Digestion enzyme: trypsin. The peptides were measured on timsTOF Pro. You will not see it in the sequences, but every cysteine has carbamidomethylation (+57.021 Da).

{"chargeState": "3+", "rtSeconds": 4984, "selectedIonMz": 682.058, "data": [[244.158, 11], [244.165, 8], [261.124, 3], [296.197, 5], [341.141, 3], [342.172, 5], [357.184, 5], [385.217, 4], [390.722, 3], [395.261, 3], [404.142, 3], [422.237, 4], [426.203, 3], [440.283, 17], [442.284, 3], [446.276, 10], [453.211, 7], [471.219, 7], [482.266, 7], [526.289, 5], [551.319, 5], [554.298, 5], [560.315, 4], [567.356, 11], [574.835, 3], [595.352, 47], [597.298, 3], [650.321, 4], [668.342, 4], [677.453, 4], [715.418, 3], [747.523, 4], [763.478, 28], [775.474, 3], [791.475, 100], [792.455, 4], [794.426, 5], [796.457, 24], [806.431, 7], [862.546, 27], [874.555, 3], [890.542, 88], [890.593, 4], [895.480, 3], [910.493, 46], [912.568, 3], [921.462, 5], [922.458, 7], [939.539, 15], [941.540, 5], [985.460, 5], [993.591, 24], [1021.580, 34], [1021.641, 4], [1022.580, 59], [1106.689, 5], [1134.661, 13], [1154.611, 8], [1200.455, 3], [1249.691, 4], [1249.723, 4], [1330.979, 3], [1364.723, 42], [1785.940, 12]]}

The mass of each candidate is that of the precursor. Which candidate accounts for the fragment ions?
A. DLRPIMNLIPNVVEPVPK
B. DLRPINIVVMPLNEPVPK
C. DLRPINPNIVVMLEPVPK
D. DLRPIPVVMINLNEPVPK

D
Matched ions (b and y): 5 for A, 6 for B, 5 for C and 12 for D.

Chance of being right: 99%
Fragment ions:
- 244.165: y2
- 296.197: int(PVV)
- 341.141: int(NEP)
- 385.217: b3
- 440.283: y4
- 471.219: int(NLNE)
- 482.266: b4
- 551.319: y5-H2O
- 567.356: a5
- 595.352: b5
- 763.478: a7
- 791.475: b7
- 794.426: b14-NH3^2
- 796.457: y7
- 862.546: a8
- 890.542: b8
- 910.493: y8
- 993.591: a9
- 1021.580: b9
- 1022.580: parent^2
- 1134.661: b10
- 1154.611: y10